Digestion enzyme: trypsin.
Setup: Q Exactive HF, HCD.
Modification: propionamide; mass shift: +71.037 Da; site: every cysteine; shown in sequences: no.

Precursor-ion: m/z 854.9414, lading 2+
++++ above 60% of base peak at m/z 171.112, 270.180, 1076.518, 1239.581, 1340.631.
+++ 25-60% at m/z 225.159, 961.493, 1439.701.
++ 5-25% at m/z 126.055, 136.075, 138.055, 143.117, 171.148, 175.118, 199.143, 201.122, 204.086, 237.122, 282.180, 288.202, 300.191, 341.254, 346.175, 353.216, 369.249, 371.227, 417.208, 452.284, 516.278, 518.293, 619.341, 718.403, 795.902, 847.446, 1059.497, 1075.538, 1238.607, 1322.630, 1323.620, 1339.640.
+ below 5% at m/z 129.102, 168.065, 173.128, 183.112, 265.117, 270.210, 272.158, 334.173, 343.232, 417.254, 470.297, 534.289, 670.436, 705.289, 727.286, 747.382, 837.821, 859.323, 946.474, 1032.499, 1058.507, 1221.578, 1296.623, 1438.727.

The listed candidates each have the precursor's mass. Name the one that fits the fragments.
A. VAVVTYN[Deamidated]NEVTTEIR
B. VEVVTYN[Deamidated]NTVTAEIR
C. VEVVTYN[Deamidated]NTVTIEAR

VAVVTYN[Deamidated]NEVTTEIR, option A. b and y ions that find a matching peak: 15 for A, 3 for B and 2 for C.

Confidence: 98%
Fragment annotation: 136.075 is Y immonium, 143.117 is a2, 171.112 is b2, 171.148 is int. VV-CO, 173.128 is int. VT-CO, 175.118 is y1, 183.112 is int. VT-H2O, 199.143 is int. VV, 201.122 is int. VT, 237.122 is int. TY-CO, 265.117 is int. TY, 270.180 is b3, 282.180 is int. VVT-H2O, 288.202 is y2, 300.191 is int. VVT, 341.254 is a4, 369.249 is b4, 371.227 is int. AVVT, 452.284 is b5-H2O, 470.297 is b5, 518.293 is y4, 619.341 is y5, 718.403 is y6, 847.446 is y7, 961.493 is y8, 1058.507 is y9-H2O, 1059.497 is y9-NH3, 1076.518 is y9, 1221.578 is y10-H2O, 1239.581 is y10, 1322.630 is y11-H2O, 1340.631 is y11, 1439.701 is y12